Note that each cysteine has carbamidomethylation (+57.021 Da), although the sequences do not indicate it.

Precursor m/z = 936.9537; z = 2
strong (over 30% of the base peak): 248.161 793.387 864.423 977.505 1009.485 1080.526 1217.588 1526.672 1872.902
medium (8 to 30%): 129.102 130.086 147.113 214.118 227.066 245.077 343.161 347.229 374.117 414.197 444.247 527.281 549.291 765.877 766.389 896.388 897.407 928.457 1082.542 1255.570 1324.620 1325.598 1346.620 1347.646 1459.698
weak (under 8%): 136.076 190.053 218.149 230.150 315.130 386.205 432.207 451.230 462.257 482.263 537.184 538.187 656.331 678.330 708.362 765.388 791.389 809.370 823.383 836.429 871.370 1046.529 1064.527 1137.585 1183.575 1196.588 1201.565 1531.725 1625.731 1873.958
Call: GGVEALEHALSMESDVTK
Match confidence: confident, 99%
Calculated monoisotopic mass: 1871.8935 Da
Precursor mass error: -0.3 ppm
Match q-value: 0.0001
Protein: Ferritin heavy chain (Fer1HCH, A0A7E5WTY7)
Organism: Trichoplusia ni
Residues whose order the peaks leave open: G1-V3
Identified fragments: 129.102 (y(1)-H2O+) | 130.086 (y(1)-NH3+) | 147.113 (y(1)+) | 214.118 (b(3)+) | 230.150 (y(2)-H2O+) | 248.161 (y(2)+) | 343.161 (b(4)+) | 347.229 (y(3)+) | 386.205 (a(5)+) | 414.197 (b(5)+) | 444.247 (y(4)-H2O+) | 451.230 (internal ALEH) | 462.257 (y(4)+) | 527.281 (b(6)+) | 549.291 (y(5)+) | 656.331 (b(7)+) | 678.330 (y(6)+) | 765.388 (a(8)+) | 765.877 (y(14)++) | 793.387 (b(8)+) | 809.370 (y(7)+) | 836.429 (a(9)+) | 864.423 (b(9)+) | 896.388 (y(8)+) | 977.505 (b(10)+) | 1009.485 (y(9)+) | 1046.529 (b(11)-H2O+) | 1064.527 (b(11)+) | 1080.526 (y(10)+) | 1217.588 (y(11)+) | 1324.620 (b(13)+) | 1346.620 (y(12)+) | 1459.698 (y(13)+) | 1526.672 (b(15)+) | 1625.731 (b(16)+) | 1872.902 (prec+)

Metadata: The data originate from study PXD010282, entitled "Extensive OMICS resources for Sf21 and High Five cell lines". Species in the dataset: Spodoptera frugiperda and Trichoplusia ni. Sample details: strain: High Five; material: cells; extract: tryptic peptides, high pH reversed-phase prefractionated; method: MaxQuant Andromeda peak list, HCD FTMS. For digestion, trypsin was used. The software merged each recognised isotope cluster into one peak at charge 1.